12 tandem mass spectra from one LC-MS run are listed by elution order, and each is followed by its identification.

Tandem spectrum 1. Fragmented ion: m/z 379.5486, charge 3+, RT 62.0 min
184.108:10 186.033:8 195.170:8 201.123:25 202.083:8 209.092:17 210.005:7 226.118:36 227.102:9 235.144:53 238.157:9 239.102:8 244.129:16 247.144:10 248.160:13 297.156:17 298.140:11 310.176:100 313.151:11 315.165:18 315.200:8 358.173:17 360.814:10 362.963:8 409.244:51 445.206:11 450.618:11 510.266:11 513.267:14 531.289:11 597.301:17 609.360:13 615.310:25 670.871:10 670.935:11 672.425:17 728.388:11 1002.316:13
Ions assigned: internal-NSI-H2O at 297.16, y2 at 310.18, internal-NSI at 315.17, internal-DKN at 358.17, y3 at 409.24, internal-DKNS at 445.21, b5-H2O at 510.27, b6-H2O at 597.30, y5 at 609.36, b6 at 615.31, b7 at 728.39
Peptide: GLDKNSIVYK 0.90
Theoretical neutral mass: 1135.6237 Da
Precursor error: +0.2 ppm
Protein match: Deoxyhypusine synthase-like protein (CT0011, Q8KGF7)

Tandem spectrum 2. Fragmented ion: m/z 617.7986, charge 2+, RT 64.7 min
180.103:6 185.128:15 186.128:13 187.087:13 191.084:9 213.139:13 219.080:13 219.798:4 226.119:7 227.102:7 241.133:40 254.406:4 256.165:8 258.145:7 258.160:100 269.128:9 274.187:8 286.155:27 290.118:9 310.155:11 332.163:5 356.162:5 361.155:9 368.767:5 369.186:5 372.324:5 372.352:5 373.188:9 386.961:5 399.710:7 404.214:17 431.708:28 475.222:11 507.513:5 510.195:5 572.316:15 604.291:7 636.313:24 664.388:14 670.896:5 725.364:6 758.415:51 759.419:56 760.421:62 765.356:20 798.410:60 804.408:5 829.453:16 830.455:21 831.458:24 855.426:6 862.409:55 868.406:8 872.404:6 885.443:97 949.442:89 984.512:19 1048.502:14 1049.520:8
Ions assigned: a2 at 258.16, y2 at 274.19, b2 at 286.16, b3 at 373.19, y7-CH4SO++ at 399.71, y7++ at 431.71, y8++ at 475.22, y5-CH4SO at 572.32, y5 at 636.31, y6 at 765.36, y7-CH4SO at 798.41, y7 at 862.41, y8-CH4SO at 885.44, y8 at 949.44, y9-CH4SO at 984.51, y9 at 1048.50
Peptide: WVSPESQM(+15.99)VR 0.99
Theoretical neutral mass: 1233.5812 Da
Precursor error: +1.2 ppm
Protein match: 3-oxoacyl-(Acyl-carrier-protein) reductase, putative (CT1766, Q8KBM0)

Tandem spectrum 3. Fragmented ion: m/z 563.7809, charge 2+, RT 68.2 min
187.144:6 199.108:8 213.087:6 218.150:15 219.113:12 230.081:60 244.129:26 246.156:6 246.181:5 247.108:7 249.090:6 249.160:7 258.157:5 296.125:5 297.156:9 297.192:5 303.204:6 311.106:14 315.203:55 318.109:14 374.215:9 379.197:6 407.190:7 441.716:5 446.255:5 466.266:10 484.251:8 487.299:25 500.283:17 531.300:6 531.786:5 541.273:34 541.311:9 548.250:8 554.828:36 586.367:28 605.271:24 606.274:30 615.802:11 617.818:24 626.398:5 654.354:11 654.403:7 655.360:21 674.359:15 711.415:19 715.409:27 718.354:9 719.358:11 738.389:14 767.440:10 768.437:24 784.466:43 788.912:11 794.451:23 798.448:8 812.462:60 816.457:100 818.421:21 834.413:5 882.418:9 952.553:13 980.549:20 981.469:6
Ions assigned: y2 at 246.16, b2-CH4SO at 247.11, b2 at 311.11, y3 at 374.22, y4 at 487.30, prec-CH4SO++ at 531.79, y5 at 586.37, y6 at 715.41, y7-H2O at 798.45, y7 at 816.46
Peptide: YM(+15.99)TEVLQAR 0.99
Theoretical neutral mass: 1125.5488 Da
Precursor error: -1.4 ppm
Protein match: arsenite-transporting ATPase (CT2070, Q8KAT5)
Probably co-isolated: RLEAALGTPAK, charge 2, m/z 563.83; its peaks: y2 at 218.15, y3 at 315.20, b5 at 541.31, b7 at 711.42, b8 at 812.46, b10 at 980.55

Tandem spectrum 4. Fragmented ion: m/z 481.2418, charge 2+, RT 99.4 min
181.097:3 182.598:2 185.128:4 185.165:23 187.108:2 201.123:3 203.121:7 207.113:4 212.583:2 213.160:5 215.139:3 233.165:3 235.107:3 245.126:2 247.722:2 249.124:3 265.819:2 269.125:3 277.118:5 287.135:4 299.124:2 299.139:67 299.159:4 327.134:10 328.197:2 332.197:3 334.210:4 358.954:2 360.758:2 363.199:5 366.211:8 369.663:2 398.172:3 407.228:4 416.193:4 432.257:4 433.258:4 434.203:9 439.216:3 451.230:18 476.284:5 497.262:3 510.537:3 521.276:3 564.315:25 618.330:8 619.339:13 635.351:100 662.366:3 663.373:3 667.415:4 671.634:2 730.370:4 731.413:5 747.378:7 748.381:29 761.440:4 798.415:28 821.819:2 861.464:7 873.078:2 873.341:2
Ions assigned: internal-AI at 185.13, internal-YA-CO at 207.11, internal-YA at 235.11, internal-FE-CO at 249.12, internal-FE at 277.12, y2-NH3 at 287.14, a2 at 299.14, b2 at 327.13, internal-AIF at 332.20, b3 at 398.17, y3-NH3 at 434.20, y3 at 451.23, y4 at 564.32, y5-NH3 at 618.33, y5 at 635.35, y6 at 798.42
Peptide: YYAIFER 0.99
Theoretical neutral mass: 960.4705 Da
Precursor error: -1.5 ppm
Protein match: pre-crRNA processing endonuclease (CT1134, Q8KDC0)

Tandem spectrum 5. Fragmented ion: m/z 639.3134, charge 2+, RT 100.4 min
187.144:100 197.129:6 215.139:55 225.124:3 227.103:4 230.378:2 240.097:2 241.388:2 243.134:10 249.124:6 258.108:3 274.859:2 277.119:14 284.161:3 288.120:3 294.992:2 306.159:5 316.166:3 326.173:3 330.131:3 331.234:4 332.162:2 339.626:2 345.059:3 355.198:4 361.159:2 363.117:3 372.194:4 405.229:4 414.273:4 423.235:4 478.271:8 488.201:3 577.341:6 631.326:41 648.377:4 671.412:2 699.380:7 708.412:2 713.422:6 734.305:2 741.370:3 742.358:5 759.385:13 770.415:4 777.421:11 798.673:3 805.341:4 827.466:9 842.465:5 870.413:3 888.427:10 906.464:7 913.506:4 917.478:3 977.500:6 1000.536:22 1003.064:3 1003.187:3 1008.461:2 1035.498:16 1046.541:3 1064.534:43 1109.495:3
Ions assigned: a2 at 215.14, b2-H2O at 225.12, b2 at 243.13, y2 at 306.16, y5++ at 316.17, internal-PEV at 326.17, b3-H2O at 372.19, y3 at 405.23, y5 at 631.33, y6-H2O at 741.37, y6-NH3 at 742.36, y6 at 759.39, y7-H2O at 870.41, y7 at 888.43, y8 at 1035.50
Peptide: EIFEQPEVMR 0.99
Theoretical neutral mass: 1276.6122 Da
Precursor error: +0.1 ppm
Protein match: Glutamine--fructose-6-phosphate aminotransferase [isomerizing] (glmS, Q8KG38)
Probably co-isolated: TISAEEAVM(+15.99)AIK, charge 2, m/z 639.83; its peaks: y3 at 331.23, y4 at 478.27, y5 at 577.34, y6 at 648.38, y7 at 777.42, y8 at 906.46, y9 at 977.50, y10 at 1064.53

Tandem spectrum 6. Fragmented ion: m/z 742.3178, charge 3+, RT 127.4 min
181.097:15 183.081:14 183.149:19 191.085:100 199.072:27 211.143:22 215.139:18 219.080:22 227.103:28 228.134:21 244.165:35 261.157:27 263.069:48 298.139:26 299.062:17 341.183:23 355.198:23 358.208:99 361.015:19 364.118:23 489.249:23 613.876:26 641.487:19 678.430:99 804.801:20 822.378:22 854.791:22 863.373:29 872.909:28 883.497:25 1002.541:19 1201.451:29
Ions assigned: a2 at 191.09, b2 at 219.08, y2 at 261.16, y3-NH3 at 341.18, y3 at 358.21, internal-M(+15.99)DT at 364.12, y4 at 489.25, y13++ at 822.38, y7 at 863.37, y14++ at 872.91
Peptide: SMM(+15.99)DTVYNEFKDMQMPNK 0.90
Theoretical neutral mass: 2223.9309 Da
Precursor error: +0.3 ppm
Protein match: Sulfite reductase, dissimilatory-type, beta subunit (dsrB-1, Q8KE39)

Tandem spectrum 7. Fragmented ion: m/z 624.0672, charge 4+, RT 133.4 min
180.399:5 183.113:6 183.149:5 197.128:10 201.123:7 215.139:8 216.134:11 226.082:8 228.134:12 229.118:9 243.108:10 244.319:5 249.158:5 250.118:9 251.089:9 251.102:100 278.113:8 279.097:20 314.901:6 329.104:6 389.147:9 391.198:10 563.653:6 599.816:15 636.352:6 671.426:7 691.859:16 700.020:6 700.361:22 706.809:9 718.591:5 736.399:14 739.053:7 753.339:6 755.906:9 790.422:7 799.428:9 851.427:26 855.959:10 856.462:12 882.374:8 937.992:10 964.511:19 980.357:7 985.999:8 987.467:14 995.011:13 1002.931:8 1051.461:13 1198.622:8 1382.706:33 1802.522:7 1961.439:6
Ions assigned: internal-LS-H2O at 183.11, internal-TL-H2O at 197.13, internal-LS at 201.12, internal-TL at 215.14, internal-SK at 216.13, internal-VQ at 228.13, internal-LD at 229.12, internal-QN at 243.11, internal-NY-CO at 250.12, a2 at 251.10, internal-NY at 278.11, b2 at 279.10, internal-YVQ at 391.20, y10++ at 599.82, y12++ at 691.86, y6 at 736.40, y19+++ at 739.05, y13++ at 755.91, y14-H2O++ at 790.42, y14++ at 799.43, y7 at 851.43, y15++ at 855.96, y15++ M+1 at 856.46, y8 at 964.51, y17-NH3++ at 986.00, y10 at 1198.62, y12 at 1382.71
Peptide: DYVQNYLSKPSPHLDTLAFER 0.90
Theoretical neutral mass: 2492.2336 Da
Precursor error: +2.4 ppm
Protein match: ADP-L-glycero-D-manno-heptose-6-epimerase (rfaD, Q8KCZ9)

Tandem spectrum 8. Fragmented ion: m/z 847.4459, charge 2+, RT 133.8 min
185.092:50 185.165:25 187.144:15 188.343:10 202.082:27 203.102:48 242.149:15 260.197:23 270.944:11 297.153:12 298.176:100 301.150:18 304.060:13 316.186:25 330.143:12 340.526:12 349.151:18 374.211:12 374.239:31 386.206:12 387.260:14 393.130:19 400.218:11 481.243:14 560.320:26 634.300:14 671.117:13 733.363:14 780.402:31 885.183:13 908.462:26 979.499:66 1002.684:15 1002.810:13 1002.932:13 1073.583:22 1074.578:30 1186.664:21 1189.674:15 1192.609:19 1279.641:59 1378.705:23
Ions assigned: b2-H2O at 185.09, internal-SN at 202.08, b2 at 203.10, y2 at 260.20, b3-H2O at 298.18, internal-VSN at 301.15, b3 at 316.19, internal-QGY at 349.15, y3 at 374.24, internal-VSNV at 400.22, y4 at 560.32, y6 at 780.40, y7 at 908.46, y8 at 979.50, y10 at 1192.61, y11 at 1279.64, y12 at 1378.71
Peptide: TTLVSNVAQGYWNLK 0.99
Theoretical neutral mass: 1692.8835 Da
Precursor error: -3.7 ppm
Protein match: Multidrug resistance protein, FusA/NodT family (CT1286, Q8KCX1)

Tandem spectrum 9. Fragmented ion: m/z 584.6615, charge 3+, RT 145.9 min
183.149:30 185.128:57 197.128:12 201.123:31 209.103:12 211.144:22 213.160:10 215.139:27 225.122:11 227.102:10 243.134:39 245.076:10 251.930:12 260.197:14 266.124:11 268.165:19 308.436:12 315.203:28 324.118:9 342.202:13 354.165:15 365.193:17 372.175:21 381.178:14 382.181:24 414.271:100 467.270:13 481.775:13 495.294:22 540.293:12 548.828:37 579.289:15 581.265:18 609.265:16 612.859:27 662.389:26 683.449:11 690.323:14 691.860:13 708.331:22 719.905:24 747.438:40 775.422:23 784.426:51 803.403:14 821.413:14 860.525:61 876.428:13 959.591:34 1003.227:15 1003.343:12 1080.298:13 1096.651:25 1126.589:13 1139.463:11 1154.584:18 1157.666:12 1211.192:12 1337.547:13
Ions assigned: internal-LP-CO at 183.15, b2 at 185.13, internal-AH at 209.10, internal-LP at 211.14, internal-VI at 213.16, internal-LE-CO at 215.14, internal-LE-H2O at 225.12, internal-LE at 243.13, internal-ED at 245.08, y2 at 260.20, internal-GAH at 266.12, internal-GLP at 268.17, internal-VGAH at 365.19, y4 at 414.27, y10++ at 548.83, y12++ at 612.86, y13++ at 662.39, y14++ at 719.91, y7 at 747.44, y15-H2O++ at 775.42, y15++ at 784.43, y8 at 860.53, y9 at 959.59, y10 at 1096.65
Peptide: ALEDVGAHVIYGLPGLK 0.99
Theoretical neutral mass: 1750.9618 Da
Precursor error: +0.5 ppm
Protein match: Polyphosphate kinase 1 (ppk1, P58991)

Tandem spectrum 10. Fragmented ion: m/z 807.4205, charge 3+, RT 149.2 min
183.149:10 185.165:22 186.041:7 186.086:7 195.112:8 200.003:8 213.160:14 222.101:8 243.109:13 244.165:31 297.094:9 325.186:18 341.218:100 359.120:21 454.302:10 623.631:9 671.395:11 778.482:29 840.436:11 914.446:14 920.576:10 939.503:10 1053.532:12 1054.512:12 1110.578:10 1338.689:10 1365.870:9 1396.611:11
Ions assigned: a2 at 185.17, internal-GQ at 186.09, internal-PP at 195.11, b2 at 213.16, internal-QN at 243.11, y2 at 244.17, internal-PLN at 325.19, y3 at 341.22, internal-NDE at 359.12, y4 at 454.30, y7 at 778.48, b8 at 914.45
Peptide: IVNDELTEIMGGQNQPLNLPPK 0.90
Theoretical neutral mass: 2419.2417 Da
Precursor error: -0.8 ppm
Protein match: Signal recognition particle protein (ffh, Q8KD87)

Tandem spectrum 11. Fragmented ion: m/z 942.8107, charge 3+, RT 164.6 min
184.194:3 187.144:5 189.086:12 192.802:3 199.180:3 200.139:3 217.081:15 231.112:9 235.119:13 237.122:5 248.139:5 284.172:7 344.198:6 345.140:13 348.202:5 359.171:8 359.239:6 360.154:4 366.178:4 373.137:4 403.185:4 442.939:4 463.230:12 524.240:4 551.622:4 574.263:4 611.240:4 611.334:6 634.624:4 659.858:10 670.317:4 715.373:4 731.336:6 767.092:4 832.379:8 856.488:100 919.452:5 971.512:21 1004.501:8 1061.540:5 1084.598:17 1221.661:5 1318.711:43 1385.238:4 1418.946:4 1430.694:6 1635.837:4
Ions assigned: a2 at 189.09, b2 at 217.08, internal-PH at 235.12, b3 at 345.14, internal-PHL at 348.20, y3 at 359.24, internal-HLD at 366.18, internal-LSDS at 403.19, internal-PHLD at 463.23, y11++ at 611.33, y12++ at 659.86, y13-H2O++ at 715.37, y8 at 856.49, y17++ at 919.45, y9 at 971.51, y19++ at 1004.50, y10 at 1084.60, y11 at 1221.66, y12 at 1318.71, y15 at 1635.84
Peptide: SEQFTLIGLSDSTEPHLDPSAIEAIR 0.90
Theoretical neutral mass: 2825.4083 Da
Precursor error: +0.7 ppm
Protein match: Precorrin-6y c5,15-methyltransferase, decarboxylating (cbiET, Q8KFE1)

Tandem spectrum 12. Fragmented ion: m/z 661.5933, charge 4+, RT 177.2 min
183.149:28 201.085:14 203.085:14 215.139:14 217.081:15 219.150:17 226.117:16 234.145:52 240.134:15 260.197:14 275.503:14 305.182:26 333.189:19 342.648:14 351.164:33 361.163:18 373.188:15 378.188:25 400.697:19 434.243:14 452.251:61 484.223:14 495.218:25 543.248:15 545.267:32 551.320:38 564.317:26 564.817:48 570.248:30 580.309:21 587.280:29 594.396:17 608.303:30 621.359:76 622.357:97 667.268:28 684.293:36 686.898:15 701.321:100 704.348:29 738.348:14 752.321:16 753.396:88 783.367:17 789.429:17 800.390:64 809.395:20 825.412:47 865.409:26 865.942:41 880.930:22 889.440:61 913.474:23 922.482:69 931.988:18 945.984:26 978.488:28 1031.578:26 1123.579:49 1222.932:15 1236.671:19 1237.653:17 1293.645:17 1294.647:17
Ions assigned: internal-MA at 203.09, y2 at 234.15, b2-H2O at 240.13, y3 at 305.18, b6-NH3++ at 342.65, b6++ at 351.16, internal-QIM at 373.19, b7++ at 400.70, y4-H2O at 434.24, y4 at 452.25, internal-LDEH at 495.22, y5 at 551.32, b5-NH3 at 570.25, b5 at 587.28, y6 at 622.36, b6-NH3 at 684.29, b6 at 701.32, b12++ at 704.35, y7 at 753.40, b7-NH3 at 783.37, b7 at 800.39, y14++ at 809.40, b14++ at 825.41, y15++ at 865.94, b15-NH3++ at 880.93, b15++ at 889.44, b8 at 913.47, y16++ at 922.48, b16++ at 945.98, y10 at 1123.58, y11 at 1236.67
Peptide: KETNNNVLLDEHIEQIMAVFASK 0.99
Theoretical neutral mass: 2642.3374 Da
Precursor error: +2.5 ppm
Protein match: site-specific DNA-methyltransferase (adenine-specific) (hsdM-2, Q8KBA8)

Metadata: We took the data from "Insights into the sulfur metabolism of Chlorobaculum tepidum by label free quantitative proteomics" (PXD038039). Species sampled: Chlorobaculum tepidum TLS. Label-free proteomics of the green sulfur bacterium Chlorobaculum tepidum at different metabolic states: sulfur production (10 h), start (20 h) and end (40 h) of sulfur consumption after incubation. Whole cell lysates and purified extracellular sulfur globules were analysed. Recorded for this sample: material: whole cell lysate; time: 40 hours post incubation. Proteolysis: trypsin. Fragmentation by HCD.